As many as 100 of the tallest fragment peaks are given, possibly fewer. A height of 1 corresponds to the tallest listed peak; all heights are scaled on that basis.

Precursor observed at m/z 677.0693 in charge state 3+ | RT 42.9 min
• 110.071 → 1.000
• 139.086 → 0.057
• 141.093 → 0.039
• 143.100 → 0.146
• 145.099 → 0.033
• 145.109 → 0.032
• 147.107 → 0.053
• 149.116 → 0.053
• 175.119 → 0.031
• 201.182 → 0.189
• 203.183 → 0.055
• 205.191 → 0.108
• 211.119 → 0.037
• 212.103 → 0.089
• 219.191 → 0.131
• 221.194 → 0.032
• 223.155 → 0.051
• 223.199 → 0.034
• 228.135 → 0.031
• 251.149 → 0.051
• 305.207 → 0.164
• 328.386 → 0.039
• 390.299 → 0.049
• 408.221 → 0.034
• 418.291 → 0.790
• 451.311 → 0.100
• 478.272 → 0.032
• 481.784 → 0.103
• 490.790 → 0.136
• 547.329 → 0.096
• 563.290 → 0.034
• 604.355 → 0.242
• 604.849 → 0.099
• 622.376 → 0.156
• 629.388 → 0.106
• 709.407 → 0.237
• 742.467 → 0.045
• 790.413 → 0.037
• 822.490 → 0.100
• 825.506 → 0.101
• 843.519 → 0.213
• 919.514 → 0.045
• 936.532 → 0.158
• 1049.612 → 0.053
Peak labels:
immonium H: 110.071
internal-PN: 212.103
internal-HL-CO: 223.155
internal-HL: 251.149
tag ion: 305.207
a1+: 390.299
b1+: 418.291
y1+: 451.311
internal-HLNL: 478.272
b6-H2O++: 481.784
b6++: 490.790
b7++: 547.329
internal-PNLTH: 563.290
b8++: 604.355
y3+: 622.376
b3+: 629.388
y4+: 709.407
b4+: 742.467
y5+: 822.490
b5-H2O+: 825.506
b5+: 843.519
y6-NH3+: 919.514
y6+: 936.532
y7+: 1049.612
Top hit: [+304.2054]-LPNLTHLNLSGNK[+304.2054]
Confidence in the match: 0.99
Precursor error: -4.0 ppm; Explained intensity: 77%; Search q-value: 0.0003; Stretches of unproven order: P2-N3, G11-N12

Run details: The proteins underwent trypsin digestion. Instrument for these spectra: Q Exactive.